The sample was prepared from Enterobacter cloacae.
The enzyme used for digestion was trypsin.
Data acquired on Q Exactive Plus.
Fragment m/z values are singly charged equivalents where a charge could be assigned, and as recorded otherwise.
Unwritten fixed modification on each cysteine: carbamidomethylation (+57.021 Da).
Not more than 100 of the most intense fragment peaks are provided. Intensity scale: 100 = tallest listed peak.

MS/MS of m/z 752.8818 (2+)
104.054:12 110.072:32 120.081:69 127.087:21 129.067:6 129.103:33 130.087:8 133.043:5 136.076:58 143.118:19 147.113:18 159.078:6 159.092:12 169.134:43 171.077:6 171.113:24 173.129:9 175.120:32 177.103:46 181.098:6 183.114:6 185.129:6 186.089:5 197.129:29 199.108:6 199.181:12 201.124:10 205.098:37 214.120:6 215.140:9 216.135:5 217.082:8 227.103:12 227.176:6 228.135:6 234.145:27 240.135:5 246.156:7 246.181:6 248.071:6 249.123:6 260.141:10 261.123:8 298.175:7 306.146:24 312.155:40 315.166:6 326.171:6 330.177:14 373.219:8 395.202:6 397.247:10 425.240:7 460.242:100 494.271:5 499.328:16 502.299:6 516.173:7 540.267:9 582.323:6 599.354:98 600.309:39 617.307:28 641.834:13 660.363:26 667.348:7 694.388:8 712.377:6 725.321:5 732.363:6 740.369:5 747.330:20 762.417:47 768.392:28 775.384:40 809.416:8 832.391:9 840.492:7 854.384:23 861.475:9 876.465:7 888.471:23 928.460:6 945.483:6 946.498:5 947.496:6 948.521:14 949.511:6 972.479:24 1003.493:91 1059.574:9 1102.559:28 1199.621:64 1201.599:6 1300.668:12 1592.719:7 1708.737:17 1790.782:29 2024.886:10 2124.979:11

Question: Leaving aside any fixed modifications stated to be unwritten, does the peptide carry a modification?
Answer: No modification to report.

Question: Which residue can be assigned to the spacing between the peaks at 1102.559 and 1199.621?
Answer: Between the peaks lies a gap of 97.062, matching proline (P), for which the residue mass is 97.053.

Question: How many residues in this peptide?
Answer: 14 residues in total.

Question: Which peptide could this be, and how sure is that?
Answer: GFTPVDIDSLPESK
Confidence: 0.99

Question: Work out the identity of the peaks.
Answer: y4+ (460.242); y9+ (1003.493); immonium F (120.081); y11+ (1199.621); a2+ (177.103); y7+ (775.384); internal PVD (312.155); y11++ (600.309); b2+ (205.098); y1-H2O+ (129.103); y10+ (1102.559); y2+ (234.145); y6+ (660.363); b3+ (306.146); y8+ (888.471); y1+ (147.113); y12-H2O++ (641.834); y12+ (1300.668); internal PVDID (540.267); y1-NH3+ (130.087); internal TPV (298.175); internal PVDI (425.240); b7-H2O+ (712.377); y2-H2O+ (216.135)

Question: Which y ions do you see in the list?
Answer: y1, y2, y4, y6, y7, y8, y9, y10, y11 and y12.

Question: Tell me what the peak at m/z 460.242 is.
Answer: The ion y4+ accounts for m/z 460.242: the last 4 residues (PESK), charge 1+.